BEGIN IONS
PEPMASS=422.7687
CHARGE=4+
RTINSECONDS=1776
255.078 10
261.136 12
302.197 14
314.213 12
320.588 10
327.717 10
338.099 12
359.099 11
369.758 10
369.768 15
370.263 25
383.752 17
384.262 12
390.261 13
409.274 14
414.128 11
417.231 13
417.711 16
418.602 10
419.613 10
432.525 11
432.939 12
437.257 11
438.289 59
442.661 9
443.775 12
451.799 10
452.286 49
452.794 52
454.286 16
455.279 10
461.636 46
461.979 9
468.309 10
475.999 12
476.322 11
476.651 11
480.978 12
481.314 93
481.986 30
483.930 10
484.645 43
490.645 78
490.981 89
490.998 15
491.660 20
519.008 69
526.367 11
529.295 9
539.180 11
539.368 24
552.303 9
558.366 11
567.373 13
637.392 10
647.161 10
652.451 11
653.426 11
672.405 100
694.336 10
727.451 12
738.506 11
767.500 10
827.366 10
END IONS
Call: RRLVQIHIPRLSIS
Assignment confidence: 0.90
Monoisotopic mass: 1687.0369 Da; Share of listed intensity explained: 31%; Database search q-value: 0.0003; From protein: Alpha-1-antitrypsin 1-2 (Serpina1b, P22599); Species: Mus musculus; Stretches of unproven order: R1-Q5, P9-L11, I13-S14
Peak annotations: [(383.752, "b_6 2+"), (409.274, "b_3-NH3"), (443.775, "b_7-NH3 2+"), (452.286, "b_7 2+"), (461.636, "b_11 3+"), (490.645, "b_12 3+"), (490.981, "b_12 3+ isotope"), (653.426, "b_5"), (672.405, "y_6")]

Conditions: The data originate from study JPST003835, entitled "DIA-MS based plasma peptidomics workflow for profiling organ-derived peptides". This one is from Mus musculus. Recorded for this sample: material: liver; extract: endogenous peptide extract. The samples were not digested with a protease. MS instrument: timsTOF HT.